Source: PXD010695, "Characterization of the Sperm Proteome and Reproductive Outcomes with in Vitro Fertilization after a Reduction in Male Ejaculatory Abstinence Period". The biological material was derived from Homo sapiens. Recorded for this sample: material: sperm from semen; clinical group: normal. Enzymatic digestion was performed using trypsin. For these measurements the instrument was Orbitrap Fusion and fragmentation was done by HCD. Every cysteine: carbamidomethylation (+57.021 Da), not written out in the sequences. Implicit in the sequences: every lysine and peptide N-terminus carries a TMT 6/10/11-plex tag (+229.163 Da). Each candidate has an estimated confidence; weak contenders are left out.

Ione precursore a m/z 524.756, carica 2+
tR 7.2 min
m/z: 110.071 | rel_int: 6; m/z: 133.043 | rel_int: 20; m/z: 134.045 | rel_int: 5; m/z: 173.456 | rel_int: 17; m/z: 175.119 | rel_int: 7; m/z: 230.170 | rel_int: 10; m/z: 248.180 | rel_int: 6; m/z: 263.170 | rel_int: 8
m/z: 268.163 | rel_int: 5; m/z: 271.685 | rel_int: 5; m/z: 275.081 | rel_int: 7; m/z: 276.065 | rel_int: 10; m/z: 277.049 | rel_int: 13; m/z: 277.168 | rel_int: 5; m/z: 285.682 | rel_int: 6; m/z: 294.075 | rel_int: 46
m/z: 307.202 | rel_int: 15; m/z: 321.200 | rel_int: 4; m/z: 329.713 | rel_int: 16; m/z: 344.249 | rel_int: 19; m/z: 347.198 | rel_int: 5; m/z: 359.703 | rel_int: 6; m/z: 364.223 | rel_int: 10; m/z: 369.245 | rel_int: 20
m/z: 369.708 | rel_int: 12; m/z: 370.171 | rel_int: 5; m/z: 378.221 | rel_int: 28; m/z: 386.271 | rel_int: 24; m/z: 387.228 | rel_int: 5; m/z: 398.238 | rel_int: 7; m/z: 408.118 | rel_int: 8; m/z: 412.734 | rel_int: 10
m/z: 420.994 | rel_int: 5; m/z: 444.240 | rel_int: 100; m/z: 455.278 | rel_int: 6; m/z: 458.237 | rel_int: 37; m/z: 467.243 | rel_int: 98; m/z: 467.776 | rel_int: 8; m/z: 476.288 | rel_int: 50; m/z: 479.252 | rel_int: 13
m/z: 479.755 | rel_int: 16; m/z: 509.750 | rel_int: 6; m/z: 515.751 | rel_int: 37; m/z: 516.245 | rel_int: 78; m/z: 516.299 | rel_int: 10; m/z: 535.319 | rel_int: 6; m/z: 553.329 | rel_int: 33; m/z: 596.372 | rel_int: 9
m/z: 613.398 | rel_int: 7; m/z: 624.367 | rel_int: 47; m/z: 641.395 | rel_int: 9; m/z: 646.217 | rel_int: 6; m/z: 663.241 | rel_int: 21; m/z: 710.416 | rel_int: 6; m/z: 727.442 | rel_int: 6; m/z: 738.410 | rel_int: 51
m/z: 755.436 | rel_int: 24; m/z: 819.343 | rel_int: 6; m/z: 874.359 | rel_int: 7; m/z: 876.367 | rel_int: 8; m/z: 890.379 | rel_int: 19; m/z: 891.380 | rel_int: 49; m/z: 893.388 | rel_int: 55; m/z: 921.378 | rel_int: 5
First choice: RPSANCD
How sure: moderate
Alternatives: none close
Observed mass: 1047.497 Da
Peak identities:
m/z 133.043: imm(C(cam))
m/z 134.045: y(1)
m/z 230.170: tag ion
m/z 276.065: y(2)-H2O
m/z 294.075: y(2)
m/z 321.200: b(4)^2
m/z 369.708: b(5)-NH3^2
m/z 370.171: PSAN internal
m/z 378.221: b(5)^2
m/z 386.271: b(1)
m/z 408.118: y(3)
m/z 458.237: b(6)^2
m/z 515.751: precursor-H2O^2
m/z 516.245: precursor-NH3^2
m/z 553.329: b(3)-NH3
m/z 613.398: a(4)
m/z 624.367: b(4)-NH3
m/z 641.395: b(4)
m/z 646.217: y(6)-NH3
m/z 663.241: y(6)
m/z 727.442: a(5)
m/z 738.410: b(5)-NH3
m/z 755.436: b(5)